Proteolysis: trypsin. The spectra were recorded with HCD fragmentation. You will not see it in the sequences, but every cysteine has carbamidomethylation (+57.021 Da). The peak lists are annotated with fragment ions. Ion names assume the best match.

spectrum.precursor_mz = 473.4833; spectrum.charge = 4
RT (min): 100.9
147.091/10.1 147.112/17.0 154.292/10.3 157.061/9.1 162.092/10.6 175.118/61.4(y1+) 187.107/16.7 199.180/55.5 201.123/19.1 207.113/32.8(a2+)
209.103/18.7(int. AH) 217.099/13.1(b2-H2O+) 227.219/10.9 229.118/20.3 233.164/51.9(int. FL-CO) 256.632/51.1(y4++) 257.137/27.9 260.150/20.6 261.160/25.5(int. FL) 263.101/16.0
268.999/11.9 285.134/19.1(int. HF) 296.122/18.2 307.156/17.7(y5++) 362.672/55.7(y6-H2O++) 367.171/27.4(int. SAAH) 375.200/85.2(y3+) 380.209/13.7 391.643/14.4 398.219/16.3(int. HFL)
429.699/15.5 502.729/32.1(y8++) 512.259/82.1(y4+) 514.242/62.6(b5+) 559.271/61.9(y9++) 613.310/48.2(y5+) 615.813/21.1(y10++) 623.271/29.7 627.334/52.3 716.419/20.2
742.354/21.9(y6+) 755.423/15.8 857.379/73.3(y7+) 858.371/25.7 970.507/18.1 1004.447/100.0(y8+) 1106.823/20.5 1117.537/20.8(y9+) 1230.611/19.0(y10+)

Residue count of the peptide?
16 residues long.

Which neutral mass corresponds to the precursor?
Neutral mass = 4 × (m/z − 1.00728) = 1889.904 Da.

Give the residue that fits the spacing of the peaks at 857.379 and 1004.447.
The step is 147.068; phenylalanine (F) has residue mass 147.068 and matches it.

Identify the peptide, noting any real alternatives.
FSAAHFLIFDETHAER
P(correct): 99%

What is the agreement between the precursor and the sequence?
The computed m/z is 473.4838; the error is therefore -1.0 ppm.

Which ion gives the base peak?
You are looking at y8+ at m/z 1004.447, which corresponds to the last 8 residues (FDETHAER), charge 1+.

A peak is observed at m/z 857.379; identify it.
The ion y7+ gives the peak at m/z 857.379; it corresponds to the last 7 residues (DETHAER), charge 1+.